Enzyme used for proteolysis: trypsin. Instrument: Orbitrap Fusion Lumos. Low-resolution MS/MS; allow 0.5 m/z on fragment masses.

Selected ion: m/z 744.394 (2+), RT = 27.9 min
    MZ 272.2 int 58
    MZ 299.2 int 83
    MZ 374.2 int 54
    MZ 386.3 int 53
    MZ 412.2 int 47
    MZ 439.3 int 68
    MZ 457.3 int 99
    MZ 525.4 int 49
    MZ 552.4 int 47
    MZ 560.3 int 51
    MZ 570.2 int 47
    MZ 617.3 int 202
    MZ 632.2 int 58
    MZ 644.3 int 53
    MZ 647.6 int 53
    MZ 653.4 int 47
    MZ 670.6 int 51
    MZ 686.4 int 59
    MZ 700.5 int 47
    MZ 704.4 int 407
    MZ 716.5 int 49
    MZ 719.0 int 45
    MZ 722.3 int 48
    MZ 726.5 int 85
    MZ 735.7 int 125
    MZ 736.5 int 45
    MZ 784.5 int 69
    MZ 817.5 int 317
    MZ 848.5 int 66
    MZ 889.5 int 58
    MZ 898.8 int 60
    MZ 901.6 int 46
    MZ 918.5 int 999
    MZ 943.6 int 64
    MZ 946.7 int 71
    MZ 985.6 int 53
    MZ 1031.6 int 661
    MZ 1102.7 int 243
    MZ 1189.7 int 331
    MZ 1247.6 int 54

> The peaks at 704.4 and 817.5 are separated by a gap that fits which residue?
It works out to 113.1, which fits leucine or isoleucine (L/I) (residue mass 113.1).

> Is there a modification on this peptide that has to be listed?
Modifications to report: none.

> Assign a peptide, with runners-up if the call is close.
- LGQSAITLSGGEAQR (firm)

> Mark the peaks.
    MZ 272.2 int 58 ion none
    MZ 299.2 int 83 ion b3
    MZ 374.2 int 54 ion y3
    MZ 386.3 int 53 ion b4
    MZ 412.2 int 47 ion none
    MZ 439.3 int 68 ion b5-H2O
    MZ 457.3 int 99 ion b5
    MZ 525.4 int 49 ion none
    MZ 552.4 int 47 ion b6-H2O
    MZ 560.3 int 51 ion y5
    MZ 570.2 int 47 ion none
    MZ 617.3 int 202 ion y6
    MZ 632.2 int 58 ion none
    MZ 644.3 int 53 ion none
    MZ 647.6 int 53 ion none
    MZ 653.4 int 47 ion b7-H2O
    MZ 670.6 int 51 ion none
    MZ 686.4 int 59 ion y7-H2O
    MZ 700.5 int 47 ion none
    MZ 704.4 int 407 ion y7
    MZ 716.5 int 49 ion none
    MZ 719.0 int 45 ion none
    MZ 722.3 int 48 ion none
    MZ 726.5 int 85 ion none
    MZ 735.7 int 125 ion prec-H2O 2+
    MZ 736.5 int 45 ion none
    MZ 784.5 int 69 ion b8
    MZ 817.5 int 317 ion y8
    MZ 848.5 int 66 ion none
    MZ 889.5 int 58 ion none
    MZ 898.8 int 60 ion none
    MZ 901.6 int 46 ion none
    MZ 918.5 int 999 ion y9
    MZ 943.6 int 64 ion none
    MZ 946.7 int 71 ion none
    MZ 985.6 int 53 ion b11
    MZ 1031.6 int 661 ion y10
    MZ 1102.7 int 243 ion y11
    MZ 1189.7 int 331 ion y12
    MZ 1247.6 int 54 ion none

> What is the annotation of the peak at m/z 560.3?
The ion at m/z 560.3 is y5, corresponding to the last 5 residues (GEAQR), charge 1+.